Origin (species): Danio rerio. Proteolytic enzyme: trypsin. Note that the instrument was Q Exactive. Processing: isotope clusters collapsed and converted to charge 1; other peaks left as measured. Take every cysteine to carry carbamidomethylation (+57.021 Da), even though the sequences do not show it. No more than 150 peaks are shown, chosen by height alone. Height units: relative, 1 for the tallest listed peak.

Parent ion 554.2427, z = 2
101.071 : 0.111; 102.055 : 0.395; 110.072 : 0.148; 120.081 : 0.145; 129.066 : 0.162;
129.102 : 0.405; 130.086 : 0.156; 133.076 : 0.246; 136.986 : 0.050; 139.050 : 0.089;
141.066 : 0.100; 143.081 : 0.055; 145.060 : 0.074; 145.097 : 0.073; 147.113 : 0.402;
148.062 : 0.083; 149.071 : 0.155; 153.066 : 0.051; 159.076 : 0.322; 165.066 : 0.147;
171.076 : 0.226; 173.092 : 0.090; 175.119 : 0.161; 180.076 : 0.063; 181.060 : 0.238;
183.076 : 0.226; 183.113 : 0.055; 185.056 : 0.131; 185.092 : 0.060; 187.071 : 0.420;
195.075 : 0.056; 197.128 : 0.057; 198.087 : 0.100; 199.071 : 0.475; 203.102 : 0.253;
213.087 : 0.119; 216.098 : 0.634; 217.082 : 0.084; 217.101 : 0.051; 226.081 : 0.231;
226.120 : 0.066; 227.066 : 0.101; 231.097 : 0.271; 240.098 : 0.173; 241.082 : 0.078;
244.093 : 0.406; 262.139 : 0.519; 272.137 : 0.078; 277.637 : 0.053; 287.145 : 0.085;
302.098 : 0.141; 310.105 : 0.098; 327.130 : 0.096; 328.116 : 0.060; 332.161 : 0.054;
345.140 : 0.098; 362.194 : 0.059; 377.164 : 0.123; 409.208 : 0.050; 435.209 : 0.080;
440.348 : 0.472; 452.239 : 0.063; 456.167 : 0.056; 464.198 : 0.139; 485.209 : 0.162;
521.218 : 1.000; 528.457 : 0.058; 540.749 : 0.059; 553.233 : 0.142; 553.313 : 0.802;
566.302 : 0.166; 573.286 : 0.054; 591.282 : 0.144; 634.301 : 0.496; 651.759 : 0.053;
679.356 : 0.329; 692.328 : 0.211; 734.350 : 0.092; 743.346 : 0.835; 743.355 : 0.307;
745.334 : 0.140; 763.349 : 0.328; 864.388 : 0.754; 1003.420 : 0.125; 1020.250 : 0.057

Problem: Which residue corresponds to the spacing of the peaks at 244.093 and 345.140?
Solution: A gap of 101.047 fits threonine (T), residue mass 101.048.

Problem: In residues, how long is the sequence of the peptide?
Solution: 10 residues in total.

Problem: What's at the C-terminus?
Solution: Lysine, K.

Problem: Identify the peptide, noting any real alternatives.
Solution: NETEIGSDDK (confidence 99%)

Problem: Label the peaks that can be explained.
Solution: 521.218 -> y5, 864.388 -> y8, 216.098 -> a2, 262.139 -> y2, 634.301 -> y6, 244.093 -> b2, 129.102 -> y1-18, 147.113 -> y1, 102.055 -> immonium E, 763.349 -> y7, 226.081 -> b2-18, 130.086 -> y1-17, 745.334 -> y7-18, 464.198 -> y4, 377.164 -> y3, 227.066 -> b2-17, 345.140 -> b3, 327.130 -> b3-18, 328.116 -> b3-17, 456.167 -> b4-18, 217.101 -> a2 13C

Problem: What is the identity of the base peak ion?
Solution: The peak at m/z 521.218 is y5: the last 5 residues (GSDDK), charge 1+.

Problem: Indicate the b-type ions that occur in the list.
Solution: b2 and b3.

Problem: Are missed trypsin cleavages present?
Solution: None were missed.

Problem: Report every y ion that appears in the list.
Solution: y1, y2, y3, y4, y5, y6, y7 and y8.